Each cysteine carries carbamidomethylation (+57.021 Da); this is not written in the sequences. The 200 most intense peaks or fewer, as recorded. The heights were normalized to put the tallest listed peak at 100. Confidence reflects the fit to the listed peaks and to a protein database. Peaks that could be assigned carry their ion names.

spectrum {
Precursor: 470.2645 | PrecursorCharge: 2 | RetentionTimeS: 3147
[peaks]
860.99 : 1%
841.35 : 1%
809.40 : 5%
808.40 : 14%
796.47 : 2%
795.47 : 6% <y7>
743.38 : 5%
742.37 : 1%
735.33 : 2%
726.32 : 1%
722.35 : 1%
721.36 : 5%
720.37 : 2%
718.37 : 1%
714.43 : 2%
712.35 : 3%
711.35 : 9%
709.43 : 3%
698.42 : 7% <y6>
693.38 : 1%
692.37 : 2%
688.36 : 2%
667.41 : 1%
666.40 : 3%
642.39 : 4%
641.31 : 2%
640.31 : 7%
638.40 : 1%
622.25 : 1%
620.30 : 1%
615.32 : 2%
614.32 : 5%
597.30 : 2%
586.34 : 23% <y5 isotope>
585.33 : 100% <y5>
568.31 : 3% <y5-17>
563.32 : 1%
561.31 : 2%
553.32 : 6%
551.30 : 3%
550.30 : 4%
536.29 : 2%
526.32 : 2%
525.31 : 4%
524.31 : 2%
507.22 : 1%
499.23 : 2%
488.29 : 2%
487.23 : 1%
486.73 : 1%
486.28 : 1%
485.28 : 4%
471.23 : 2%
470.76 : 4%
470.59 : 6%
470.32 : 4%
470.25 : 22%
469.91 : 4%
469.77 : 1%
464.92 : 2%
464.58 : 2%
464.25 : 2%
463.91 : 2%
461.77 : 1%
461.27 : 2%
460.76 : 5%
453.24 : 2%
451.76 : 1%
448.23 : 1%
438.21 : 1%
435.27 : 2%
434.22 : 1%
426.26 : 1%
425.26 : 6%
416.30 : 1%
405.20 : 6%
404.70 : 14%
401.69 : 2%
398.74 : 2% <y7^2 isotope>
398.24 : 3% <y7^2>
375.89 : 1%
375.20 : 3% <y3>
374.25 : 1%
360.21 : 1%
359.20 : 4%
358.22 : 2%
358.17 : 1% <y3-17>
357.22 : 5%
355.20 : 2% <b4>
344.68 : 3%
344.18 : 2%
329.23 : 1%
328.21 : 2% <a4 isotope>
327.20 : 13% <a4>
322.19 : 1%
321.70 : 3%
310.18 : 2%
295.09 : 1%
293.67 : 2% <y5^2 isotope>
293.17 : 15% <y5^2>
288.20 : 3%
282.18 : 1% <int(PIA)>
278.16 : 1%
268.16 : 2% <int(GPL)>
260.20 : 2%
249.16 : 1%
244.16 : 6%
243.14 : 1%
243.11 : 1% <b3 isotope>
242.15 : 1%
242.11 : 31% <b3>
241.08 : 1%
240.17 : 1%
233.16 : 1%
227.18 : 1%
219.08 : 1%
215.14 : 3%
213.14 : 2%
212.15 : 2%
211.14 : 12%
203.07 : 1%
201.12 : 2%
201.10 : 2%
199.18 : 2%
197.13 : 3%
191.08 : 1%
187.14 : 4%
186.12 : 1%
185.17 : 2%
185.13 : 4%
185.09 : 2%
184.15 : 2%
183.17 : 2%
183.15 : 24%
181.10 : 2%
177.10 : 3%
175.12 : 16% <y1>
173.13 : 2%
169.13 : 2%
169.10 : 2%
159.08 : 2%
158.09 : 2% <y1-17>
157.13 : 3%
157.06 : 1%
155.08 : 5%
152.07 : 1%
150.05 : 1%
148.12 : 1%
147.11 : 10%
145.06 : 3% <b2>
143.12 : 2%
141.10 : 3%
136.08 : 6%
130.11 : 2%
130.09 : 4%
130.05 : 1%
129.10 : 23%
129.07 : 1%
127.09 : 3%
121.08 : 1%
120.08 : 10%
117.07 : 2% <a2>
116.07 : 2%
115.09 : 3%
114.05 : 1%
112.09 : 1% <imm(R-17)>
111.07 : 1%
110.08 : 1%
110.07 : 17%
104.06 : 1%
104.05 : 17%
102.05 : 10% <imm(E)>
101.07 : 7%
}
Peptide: SGPLPIAER - confident, 99%
Mods: none | Elemental formula: C41H70N12O13 | Error: -4.3 ppm | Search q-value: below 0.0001 | Residues whose order the peaks leave open: S1-G2, P5-I6, A7-E8

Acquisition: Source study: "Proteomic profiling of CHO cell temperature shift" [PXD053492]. Organism: Cricetulus griseus. Sample details: strain: CHO-K1 (monoclonal antibody producing); material: cells; medium: SFM-II; treatment: 37 °C (no shift). The peptides come from proteins digested with trypsin. MS instrument: Orbitrap Eclipse | fragmentation: HCD.